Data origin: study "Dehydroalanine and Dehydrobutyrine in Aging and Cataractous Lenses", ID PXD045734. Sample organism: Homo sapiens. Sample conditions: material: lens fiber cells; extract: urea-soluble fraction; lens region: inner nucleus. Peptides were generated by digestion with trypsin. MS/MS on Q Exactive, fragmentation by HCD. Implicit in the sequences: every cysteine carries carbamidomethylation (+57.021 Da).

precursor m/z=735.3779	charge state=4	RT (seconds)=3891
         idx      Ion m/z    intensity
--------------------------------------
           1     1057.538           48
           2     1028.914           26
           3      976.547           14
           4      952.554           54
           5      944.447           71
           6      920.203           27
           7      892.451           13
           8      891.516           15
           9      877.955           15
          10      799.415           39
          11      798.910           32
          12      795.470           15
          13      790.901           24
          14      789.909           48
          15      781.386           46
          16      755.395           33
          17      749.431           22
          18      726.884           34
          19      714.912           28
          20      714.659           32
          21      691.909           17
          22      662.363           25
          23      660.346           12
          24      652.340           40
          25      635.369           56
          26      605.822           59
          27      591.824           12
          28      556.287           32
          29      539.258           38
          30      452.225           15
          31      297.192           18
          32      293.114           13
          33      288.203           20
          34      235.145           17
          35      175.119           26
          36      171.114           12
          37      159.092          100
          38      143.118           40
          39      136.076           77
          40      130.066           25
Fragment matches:
m/z 175.12: y1
m/z 452.23: y3
m/z 539.26: y4
m/z 652.34: y5
m/z 781.39: y6
m/z 944.45: y7
m/z 1057.54: y8
m/z 660.35: b5
m/z 556.29: b9^2
m/z 605.82: b10^2
m/z 662.36: b11^2
m/z 726.88: b12^2
m/z 755.40: b13^2
m/z 798.91: b14^2
m/z 789.91: b14-18^2
m/z 293.11: internal-YE
m/z 136.08: imm. Y
m/z 159.09: imm. W
m/z 799.42: b14^2 M+1
Call: RFNEIHSLNVLEGSWVLYELSNYR
Reliability: 99%
Formula: C134H200N36O39; Cleavages seen: 14 of 23; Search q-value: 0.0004; Species: Homo sapiens; Neutral mass: 2937.482 Da